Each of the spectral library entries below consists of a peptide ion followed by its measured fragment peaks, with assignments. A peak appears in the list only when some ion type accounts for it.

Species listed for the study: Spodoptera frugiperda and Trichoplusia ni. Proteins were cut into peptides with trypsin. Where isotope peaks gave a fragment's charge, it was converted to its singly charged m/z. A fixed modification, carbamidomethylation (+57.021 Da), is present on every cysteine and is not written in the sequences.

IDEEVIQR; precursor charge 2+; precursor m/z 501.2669
158.093 6 y1-NH3
175.119 44 y1
201.124 36 a2
217.082 6 internal-DE-CO
229.118 41 b2
241.081 4 internal-EE-H2O
242.150 8 internal-IQ
245.077 14 internal-DE
259.092 8 internal-EE
286.151 18 y2-NH3
303.178 22 y2
340.151 5 b3-H2O
358.162 12 b3
374.120 16 internal-DEE
399.235 8 y3-NH3
416.262 36 y3
473.188 8 internal-DEEV
515.330 45 y4
626.359 6 y5-H2O
644.373 38 y5
755.404 14 y6-H2O
773.415 74 y6
870.430 4 y7-H2O
871.421 6 y7-NH3
888.442 100 y7
Confidence: 99%

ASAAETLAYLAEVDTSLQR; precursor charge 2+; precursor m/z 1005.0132
136.076 10 immonium Y
175.119 29 y1
201.087 13 internal-AE
212.103 31 b3-H2O
230.113 22 b3
272.124 10 internal-AAE
301.150 15 b4
303.177 9 y2
359.156 8 internal-SAAE
503.296 13 y4
513.228 16 b6-H2O
604.341 82 y5
626.314 26 b7-H2O
644.324 12 b7
697.349 14 b8-H2O
715.364 9 b8
719.367 32 y6
818.435 37 y7
860.412 8 b9-H2O
947.477 46 y8
1018.515 100 y9
1131.600 80 y10
1294.663 96 y11
1365.700 96 y12
1478.782 29 y13
1579.830 24 y14
1708.868 8 y15
Confidence: 99%

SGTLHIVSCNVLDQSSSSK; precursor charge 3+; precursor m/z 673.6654
110.072 73 immonium H
129.102 68 y1-H2O
130.087 28 y1-NH3
147.113 57 y1
321.178 24 y3
408.210 24 y4
495.242 24 y5
496.252 37 b5
606.273 24 y6-NH3
609.338 50 b6
623.299 24 y6
708.405 44 b7
738.325 85 y7
851.410 100 y8
1069.505 45 b10
Confidence: 99%

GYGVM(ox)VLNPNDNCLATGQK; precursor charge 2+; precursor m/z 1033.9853
129.102 19 y1-H2O
136.076 6 immonium Y
147.113 8 y1
193.097 7 a2
219.116 18 internal-VM(ox)-CO
221.092 11 b2
247.111 24 internal-VM(ox)
278.114 27 b3
304.132 34 internal-GVM(ox)
332.193 17 y3
349.187 16 a4
360.195 14 internal-M(ox)VL
377.182 10 b4
433.241 28 y4
441.172 7 internal-NPND
460.220 19 b5-CH4SO
496.221 11 a5
504.278 25 y5
524.216 13 b5
559.289 17 b6-CH4SO
595.291 10 a6
617.362 12 y6
623.284 11 b6
672.373 8 b7-CH4SO
777.392 11 y7
891.434 19 y8
1006.463 10 y9
1120.506 8 y10
1200.533 15 y11-NH3
1217.557 100 y11
1314.578 10 y12-NH3
1331.601 35 y12
1444.684 18 y13
1543.750 7 y14
Confidence: 99%

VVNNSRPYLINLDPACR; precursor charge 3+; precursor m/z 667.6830
136.076 35 immonium Y
171.149 30 a2
175.119 16 y1
199.144 10 b2
200.139 4 internal-IN-CO
228.135 4 internal-IN
486.213 6 y4-NH3
503.239 100 y4
618.262 6 y5
731.347 7 y6
845.401 14 y7
930.485 8 b8
958.496 5 y8
1015.571 10 a9
1043.563 15 b9
1785.867 5 y15-NH3
1802.900 16 y15
Confidence: 99%